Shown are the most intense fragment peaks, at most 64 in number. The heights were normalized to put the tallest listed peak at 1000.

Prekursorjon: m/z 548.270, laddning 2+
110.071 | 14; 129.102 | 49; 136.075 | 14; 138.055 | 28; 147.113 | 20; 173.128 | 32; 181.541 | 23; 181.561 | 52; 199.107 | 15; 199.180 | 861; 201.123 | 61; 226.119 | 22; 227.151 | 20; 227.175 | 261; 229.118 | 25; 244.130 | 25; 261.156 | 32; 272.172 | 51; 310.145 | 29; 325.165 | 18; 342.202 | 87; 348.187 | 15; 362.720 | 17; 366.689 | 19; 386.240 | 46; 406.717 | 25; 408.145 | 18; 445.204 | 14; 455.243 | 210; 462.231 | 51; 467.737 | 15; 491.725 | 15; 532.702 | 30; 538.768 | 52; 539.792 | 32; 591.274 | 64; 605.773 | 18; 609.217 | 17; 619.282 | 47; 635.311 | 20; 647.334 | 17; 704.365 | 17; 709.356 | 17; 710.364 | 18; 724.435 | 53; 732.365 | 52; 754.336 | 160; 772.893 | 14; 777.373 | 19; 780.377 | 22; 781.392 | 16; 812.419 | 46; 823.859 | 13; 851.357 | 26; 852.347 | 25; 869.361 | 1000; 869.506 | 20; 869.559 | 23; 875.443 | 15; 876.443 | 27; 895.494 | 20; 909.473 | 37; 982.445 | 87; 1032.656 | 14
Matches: {"LIDYENSNK": 0.99}
Modified residues: none | Intensity explained: 68% | Cleavages seen: 8 of 8 | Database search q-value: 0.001 | Protein match: Sorting nexin-5 (Snx5, Q9D8U8) | Termini: one end was not made by the enzyme | Residues whose order the peaks leave open: none
What each peak is:
y1-H2O+: 129.102
imm. Y: 136.075
y1+: 147.113
a2+: 199.180
internal-ID-CO: 201.123
b2+: 227.175
internal-ID: 229.118
y2-NH3+: 244.130
y2+: 261.156
b3+: 342.202
y3+: 348.187
y4-NH3+: 445.204
y4+: 462.231
y8++: 491.725
y5+: 591.274
y6+: 754.336
y7-H2O+: 851.357
y7+: 869.361
y8+: 982.445

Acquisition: The biological source of the sample is Mus musculus. Recorded for this sample: strain: immortalized bone-marrow-derived macrophages (iBMDM); material: cells; genotype: wild type; treatment: Pam3CSK4 priming then transfected Kdo2-lipid A (double stimulation); time: 6 h priming then 24 h transfection. Proteins were proteolysed with trypsin. Instrument: LTQ Orbitrap Elite (fragmentation by HCD).